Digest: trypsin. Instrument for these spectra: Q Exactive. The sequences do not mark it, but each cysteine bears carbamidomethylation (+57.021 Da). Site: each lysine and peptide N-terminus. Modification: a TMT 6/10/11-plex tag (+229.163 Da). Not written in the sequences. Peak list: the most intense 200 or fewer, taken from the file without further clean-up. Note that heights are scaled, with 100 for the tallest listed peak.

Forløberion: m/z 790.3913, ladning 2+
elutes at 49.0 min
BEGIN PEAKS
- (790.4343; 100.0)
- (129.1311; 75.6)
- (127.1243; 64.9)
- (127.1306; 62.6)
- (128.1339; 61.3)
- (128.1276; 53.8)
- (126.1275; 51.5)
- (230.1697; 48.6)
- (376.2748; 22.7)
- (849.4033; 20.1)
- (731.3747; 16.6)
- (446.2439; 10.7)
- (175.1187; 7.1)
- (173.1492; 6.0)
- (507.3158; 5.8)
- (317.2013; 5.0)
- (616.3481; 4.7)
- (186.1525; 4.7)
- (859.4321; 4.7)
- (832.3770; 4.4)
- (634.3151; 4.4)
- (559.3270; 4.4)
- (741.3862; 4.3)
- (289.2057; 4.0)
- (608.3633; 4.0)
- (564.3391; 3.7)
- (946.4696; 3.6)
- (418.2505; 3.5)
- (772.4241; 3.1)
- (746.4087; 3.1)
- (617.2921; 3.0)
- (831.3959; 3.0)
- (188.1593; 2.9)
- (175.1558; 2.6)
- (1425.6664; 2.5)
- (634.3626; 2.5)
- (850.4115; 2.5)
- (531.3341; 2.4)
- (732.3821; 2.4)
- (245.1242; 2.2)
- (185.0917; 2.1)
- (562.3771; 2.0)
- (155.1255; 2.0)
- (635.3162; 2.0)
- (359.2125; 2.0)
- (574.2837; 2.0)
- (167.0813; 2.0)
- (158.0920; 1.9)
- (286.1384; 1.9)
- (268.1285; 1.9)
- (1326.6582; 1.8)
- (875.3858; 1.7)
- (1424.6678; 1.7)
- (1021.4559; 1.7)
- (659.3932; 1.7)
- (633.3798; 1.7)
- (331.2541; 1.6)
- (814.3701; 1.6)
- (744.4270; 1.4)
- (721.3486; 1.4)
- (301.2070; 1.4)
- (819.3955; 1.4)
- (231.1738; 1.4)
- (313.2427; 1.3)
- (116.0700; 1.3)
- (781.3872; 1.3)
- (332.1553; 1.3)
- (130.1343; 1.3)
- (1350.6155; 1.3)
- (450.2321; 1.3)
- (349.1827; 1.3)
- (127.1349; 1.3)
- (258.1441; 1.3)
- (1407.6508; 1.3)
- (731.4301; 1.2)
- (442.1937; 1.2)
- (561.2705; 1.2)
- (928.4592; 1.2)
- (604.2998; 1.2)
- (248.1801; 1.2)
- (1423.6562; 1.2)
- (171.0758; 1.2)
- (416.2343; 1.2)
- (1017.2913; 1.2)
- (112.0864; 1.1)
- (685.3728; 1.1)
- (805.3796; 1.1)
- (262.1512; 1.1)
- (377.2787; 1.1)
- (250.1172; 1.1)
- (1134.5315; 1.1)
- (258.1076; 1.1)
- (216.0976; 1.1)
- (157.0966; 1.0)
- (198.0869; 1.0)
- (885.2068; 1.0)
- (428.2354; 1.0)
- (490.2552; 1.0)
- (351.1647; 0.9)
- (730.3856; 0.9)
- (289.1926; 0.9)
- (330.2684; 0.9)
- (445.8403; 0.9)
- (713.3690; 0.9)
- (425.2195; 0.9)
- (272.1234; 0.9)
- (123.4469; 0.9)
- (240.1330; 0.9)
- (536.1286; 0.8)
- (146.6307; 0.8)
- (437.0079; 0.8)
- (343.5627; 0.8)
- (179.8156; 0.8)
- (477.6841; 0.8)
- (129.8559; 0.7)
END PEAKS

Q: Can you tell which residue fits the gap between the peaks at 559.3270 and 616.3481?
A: For a gap of 57.0211, the match is glycine (G), with residue mass 57.0215.

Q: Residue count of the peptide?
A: It contains 13 residues.

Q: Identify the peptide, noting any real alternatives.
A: SELGN[+0.9840]QSPSTSSR
P(correct): 99%

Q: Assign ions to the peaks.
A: y1 at 175.1187; y2 at 262.1512; y3 at 349.1827; y4 at 450.2321; y6 at 634.3151; y7 at 721.3486; y8 at 849.4033; y10 at 1021.4559; y11 at 1134.5315; b1 at 317.2013; b2 at 446.2439; b3 at 559.3270; b4 at 616.3481; b5 at 731.3747; b6 at 859.4321; b7 at 946.4696; y1-NH3 at 158.0920; y2-NH3 at 245.1242; y3-NH3 at 332.1553; y6-NH3 at 617.2921; y8-H2O at 831.3959; y8-NH3 at 832.3770; b2-H2O at 428.2354; b5-H2O at 713.3690; b7-H2O at 928.4592; a1 at 289.2057; a2 at 418.2505; a3 at 531.3341; precursor-H2O++ at 781.3872; SPS internal at 272.1234; LGN[+0.9840] internal at 286.1384; immonium R-NH3 at 112.0864; intact tag at 230.1697; reporter at 126.1275; reporter at 127.1243; reporter at 127.1306; reporter at 127.1349; reporter at 128.1276; reporter at 128.1339; reporter at 129.1311; reporter at 130.1343; intact tag 13C at 231.1738; y6 13C at 635.3162; b5 13C at 732.3821; y8 13C at 850.4115

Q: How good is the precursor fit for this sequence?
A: Computed m/z 790.3917, giving -0.5 ppm error.

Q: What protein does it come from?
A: Torsin-1A-interacting protein 1 (TOR1AIP1, Q5JTV8), residues 309 to 321.

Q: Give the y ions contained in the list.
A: y1, y2, y3, y4, y6, y7, y8, y10 and y11.

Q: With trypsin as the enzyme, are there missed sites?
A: No missed cleavages.